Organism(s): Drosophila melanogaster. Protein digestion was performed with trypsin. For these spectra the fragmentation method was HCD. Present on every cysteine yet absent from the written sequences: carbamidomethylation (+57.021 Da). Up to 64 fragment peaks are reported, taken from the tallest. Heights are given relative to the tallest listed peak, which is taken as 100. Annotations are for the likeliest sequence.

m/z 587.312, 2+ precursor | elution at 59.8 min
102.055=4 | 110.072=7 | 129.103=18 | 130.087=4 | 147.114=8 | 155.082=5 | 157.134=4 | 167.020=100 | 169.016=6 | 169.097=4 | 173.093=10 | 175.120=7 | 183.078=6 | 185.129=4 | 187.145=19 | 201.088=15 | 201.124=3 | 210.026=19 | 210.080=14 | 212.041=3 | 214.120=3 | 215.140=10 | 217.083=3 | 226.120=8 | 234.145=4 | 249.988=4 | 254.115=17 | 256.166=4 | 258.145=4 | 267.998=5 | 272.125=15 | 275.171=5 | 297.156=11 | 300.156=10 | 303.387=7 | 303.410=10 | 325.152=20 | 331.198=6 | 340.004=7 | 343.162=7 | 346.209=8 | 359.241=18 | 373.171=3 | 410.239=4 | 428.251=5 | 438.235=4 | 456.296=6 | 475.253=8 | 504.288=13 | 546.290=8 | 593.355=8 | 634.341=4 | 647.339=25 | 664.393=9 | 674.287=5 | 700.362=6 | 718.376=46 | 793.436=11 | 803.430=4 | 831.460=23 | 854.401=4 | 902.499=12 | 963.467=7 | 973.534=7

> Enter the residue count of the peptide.
Length: 12 residues.

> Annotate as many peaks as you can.
147.114,y1 +K
275.171,y2 +Q
346.209,y3 +A
475.253,y4 +E
546.290,y5 +A
647.339,y6 +T
718.376,y7 +A
831.460,y8 +L
902.499,y9 +A
973.534,y10 +A
201.088,b2 +EA
272.125,b3 +A
343.162,b4 +A
129.103,y1-18
130.087,y1-17
258.145,y2-17
700.362,y7-18
183.078,b2-18
254.115,b3-18
325.152,b4-18
438.235,b5-18
102.055,a1
173.093,a2
214.120,internal AAA
256.166,internal AAL
373.171,internal ATAE

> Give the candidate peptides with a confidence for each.
EAAALATAEAQK (secure, 99%)

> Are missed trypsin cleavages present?
Missed cleavages: none.

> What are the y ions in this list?
y1, y2, y3, y4, y5, y6, y7, y8, y9 and y10.

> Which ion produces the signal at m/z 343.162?
At m/z 343.162: b4, corresponding to the first 4 residues (EAAA), charge 1+.